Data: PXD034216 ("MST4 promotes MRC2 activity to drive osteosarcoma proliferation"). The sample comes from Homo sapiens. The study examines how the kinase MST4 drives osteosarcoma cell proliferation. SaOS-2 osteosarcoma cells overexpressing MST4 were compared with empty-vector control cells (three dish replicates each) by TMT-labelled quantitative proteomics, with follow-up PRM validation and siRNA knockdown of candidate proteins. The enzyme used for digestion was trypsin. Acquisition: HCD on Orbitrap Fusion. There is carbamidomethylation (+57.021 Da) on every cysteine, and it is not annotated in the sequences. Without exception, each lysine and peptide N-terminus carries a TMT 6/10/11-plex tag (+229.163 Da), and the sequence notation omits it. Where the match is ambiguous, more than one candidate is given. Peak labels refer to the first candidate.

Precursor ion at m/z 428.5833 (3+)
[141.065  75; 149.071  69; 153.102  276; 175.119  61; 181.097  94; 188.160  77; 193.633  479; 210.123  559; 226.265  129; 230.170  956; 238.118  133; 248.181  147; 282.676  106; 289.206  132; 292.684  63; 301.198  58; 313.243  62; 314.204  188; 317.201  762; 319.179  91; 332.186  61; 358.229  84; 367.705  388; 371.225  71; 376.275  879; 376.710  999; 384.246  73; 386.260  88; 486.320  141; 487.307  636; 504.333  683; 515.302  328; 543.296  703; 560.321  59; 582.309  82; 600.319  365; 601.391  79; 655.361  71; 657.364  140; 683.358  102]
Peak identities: 230.17 cleaved tag; 376.28 y1; 317.20 b1; 543.30 b3; 504.33 y2; 487.31 y2-NH3; 600.32 b4; 515.30 a3; 153.10 int T(-18.01)P-CO; 486.32 y2-H2O; 238.12 int GT(-18.01)P; 289.21 a1; 683.36 b5; 181.10 int T(-18.01)P; 386.26 a2; 582.31 b4-H2O; 601.39 y3; 141.07 int GT(-18.01); 371.23 y5++; 655.36 a5; 292.68 y3-NH3++; 301.20 y3++
Sequence: SPEGT(-18.01)PQK
Posterior probability: 0.90
Mods: dehydration on T5
Chemical formula: C51[13C]8H96N12[15N]2O17
Monoisotopic mass: 1282.7287 Da
Error: -0.5 ppm
Intensity explained: 64%
Bonds covered: 6 of 7
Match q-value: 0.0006
Protein's organism: Homo sapiens
Neutral mass: 1282.728 Da